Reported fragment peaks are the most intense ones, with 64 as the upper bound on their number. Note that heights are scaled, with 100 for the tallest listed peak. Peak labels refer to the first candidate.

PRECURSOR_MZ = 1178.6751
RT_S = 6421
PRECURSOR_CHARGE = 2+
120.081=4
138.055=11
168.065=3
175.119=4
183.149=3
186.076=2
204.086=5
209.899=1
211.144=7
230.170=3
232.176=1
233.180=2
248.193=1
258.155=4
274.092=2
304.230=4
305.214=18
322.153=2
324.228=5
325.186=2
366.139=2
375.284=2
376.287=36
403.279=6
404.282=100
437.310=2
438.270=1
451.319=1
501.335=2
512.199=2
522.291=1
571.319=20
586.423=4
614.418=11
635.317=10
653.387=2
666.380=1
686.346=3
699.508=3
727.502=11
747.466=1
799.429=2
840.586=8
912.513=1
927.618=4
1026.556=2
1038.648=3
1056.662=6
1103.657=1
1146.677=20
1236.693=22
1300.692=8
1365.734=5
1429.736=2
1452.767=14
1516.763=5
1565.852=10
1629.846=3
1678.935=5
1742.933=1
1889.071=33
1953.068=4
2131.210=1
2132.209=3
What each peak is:
175.119 → y1
322.153 → y2
635.317 → y5
1300.692 → y11
1429.736 → y12
1516.763 → y13
1629.846 → y14
1742.933 → y15
1953.068 → y17
404.282 → b1
501.335 → b2
614.418 → b3
727.502 → b4
840.586 → b5
927.618 → b6
1056.662 → b7
258.155 → y2-64
571.319 → y5-64
686.346 → y6-64
799.429 → y7-64
912.513 → y8-64
1026.556 → y9-64
1236.693 → y11-64
1365.734 → y12-64
1452.767 → y13-64
1565.852 → y14-64
1678.935 → y15-64
1889.071 → y17-64
1038.648 → b7-18
376.287 → a1
586.423 → a3
699.508 → a4
1146.677 → precursor-64^2+
183.149 → internal PL-28
211.144 → internal PL
324.228 → internal PLL
325.186 → internal PIN
437.310 → internal PLLL
438.270 → internal PINI
653.387 → internal PLLLSE
666.380 → internal PINIID
305.214 → whole tag
Leading candidate: (tmtpro)-VPLLLSEPINIIDALEM(ox)R
Match probability: 99%
Modifications: a TMTpro tag on the N-terminus and oxidation on M17 | Formula: C100[13C]7H183N23[15N]2O31S | Precursor mass error: -2.2 ppm | Intensity explained: 87% | Cleavages seen: 10 of 17 | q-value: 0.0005 | Source protein: Apolipoprotein B-100 (APOB, P04114) | Organism: Homo sapiens | Precursor neutral mass: 2355.336 Da

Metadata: The specimen is from Homo sapiens. Cleavage enzyme: trypsin. Acquisition details: instrument Orbitrap Exploris 480, fragmentation HCD.